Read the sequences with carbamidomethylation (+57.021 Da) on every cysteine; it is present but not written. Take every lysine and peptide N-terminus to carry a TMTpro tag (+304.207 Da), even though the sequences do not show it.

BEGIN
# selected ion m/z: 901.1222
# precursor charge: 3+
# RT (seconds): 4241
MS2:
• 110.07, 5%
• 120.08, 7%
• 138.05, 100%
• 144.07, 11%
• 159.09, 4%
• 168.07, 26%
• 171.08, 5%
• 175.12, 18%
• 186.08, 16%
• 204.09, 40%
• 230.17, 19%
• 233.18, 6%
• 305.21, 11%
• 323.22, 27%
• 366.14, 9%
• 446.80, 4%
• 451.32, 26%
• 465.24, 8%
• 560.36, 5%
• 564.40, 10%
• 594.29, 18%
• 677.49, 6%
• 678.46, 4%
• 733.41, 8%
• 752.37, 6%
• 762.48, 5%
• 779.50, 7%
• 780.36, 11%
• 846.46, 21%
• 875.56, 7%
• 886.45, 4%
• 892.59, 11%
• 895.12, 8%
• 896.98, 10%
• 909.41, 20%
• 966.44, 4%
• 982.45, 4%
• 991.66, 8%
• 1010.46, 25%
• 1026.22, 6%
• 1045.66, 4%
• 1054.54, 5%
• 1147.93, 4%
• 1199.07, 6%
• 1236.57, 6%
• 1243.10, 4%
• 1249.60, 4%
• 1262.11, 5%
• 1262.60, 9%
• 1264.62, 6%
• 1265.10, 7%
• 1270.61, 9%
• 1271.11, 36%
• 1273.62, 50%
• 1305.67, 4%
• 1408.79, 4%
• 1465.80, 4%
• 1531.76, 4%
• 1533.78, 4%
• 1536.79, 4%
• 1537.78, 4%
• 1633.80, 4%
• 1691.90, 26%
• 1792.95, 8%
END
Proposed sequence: CEWETPEGCEQVLTGKR[+14.0157] [55%] / none of these [45%]
Fragment matches: 159.09 -> imm W | 305.21 -> cleaved tag | 446.80 -> y5^2 | 465.24 -> b1 | 560.36 -> y7^2 | 594.29 -> b2 | 678.46 -> y3 | 733.41 -> y10^2 | 752.37 -> a3 | 762.48 -> y4-17 | 779.50 -> y4 | 780.36 -> b3 | 846.46 -> y12^2 | 875.56 -> y5-17 | 892.59 -> y5 | 895.12 -> p-18^3 | 896.98 -> y13^2 | 909.41 -> b4 | 982.45 -> a5 | 991.66 -> y6 | 1010.46 -> b5 | 1054.54 -> y15^2 | 1408.79 -> y9 | 1465.80 -> y10 | 1691.90 -> y12 | 1792.95 -> y13

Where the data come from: Material from Homo sapiens was analysed. The proteins underwent trypsin digestion. Run on Orbitrap Exploris 480, fragmented with HCD.